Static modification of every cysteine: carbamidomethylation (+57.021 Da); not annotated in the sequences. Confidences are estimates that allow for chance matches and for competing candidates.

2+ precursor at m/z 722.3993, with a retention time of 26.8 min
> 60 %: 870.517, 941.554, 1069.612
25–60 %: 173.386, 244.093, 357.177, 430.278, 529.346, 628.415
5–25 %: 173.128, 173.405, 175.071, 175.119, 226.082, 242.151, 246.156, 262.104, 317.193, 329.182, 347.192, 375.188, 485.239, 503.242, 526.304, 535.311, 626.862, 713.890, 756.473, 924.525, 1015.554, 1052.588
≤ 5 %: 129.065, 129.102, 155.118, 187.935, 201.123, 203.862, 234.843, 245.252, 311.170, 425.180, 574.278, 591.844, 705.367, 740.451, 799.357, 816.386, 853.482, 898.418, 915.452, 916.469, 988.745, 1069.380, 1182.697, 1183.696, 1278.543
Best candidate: SSSIQANQVVLAAR
Confidence: secure, 99%
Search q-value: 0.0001 | From protein: UDP-N-acetylenolpyruvoylglucosamine reductase (murB, A0A0D8FWK6) | Position in protein: 182-195 | Protein's organism: Ferrimicrobium acidiphilum | Precursor neutral mass: 1442.784 Da
Peak annotations: int. SI-28 (173.128); b2 (175.071); y1 (175.119); int. SI (201.123); int. IQ (242.151); b3-18 (244.093); y2 (246.156); b3 (262.104); int. SIQ-18 (311.170); y3 (317.193); int. SIQ (329.182); a4 (347.192); b4-18 (357.177); b4 (375.188); y4 (430.278); b5-18 (485.239); b5 (503.242); y5 (529.346); y10^2+ (535.311); b6 (574.278); y6 (628.415); parent-17^2+ (713.890); y7 (756.473); b8-17 (799.357); b8 (816.386); y8-17 (853.482); y8 (870.517); b9-17 (898.418); b9 (915.452); y9-17 (924.525); y9 (941.554); y10-17 (1052.588); y10 (1069.612); y11 (1182.697); y11 13C (1183.696)

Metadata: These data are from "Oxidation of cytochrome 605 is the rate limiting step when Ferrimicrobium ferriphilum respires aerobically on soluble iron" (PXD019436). Derived from Ferrimicrobium acidiphilum DSM 19497. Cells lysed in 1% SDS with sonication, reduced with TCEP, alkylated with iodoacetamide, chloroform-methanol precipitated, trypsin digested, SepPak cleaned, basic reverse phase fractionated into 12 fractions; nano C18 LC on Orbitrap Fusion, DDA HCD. Experimental condition: run type: fraction series; strain: DSM 19497; material: cells; fraction: basic reverse phase fraction 08. The protease used was trypsin. The mass spectrometer used was Orbitrap Fusion, with HCD as the fragmentation method.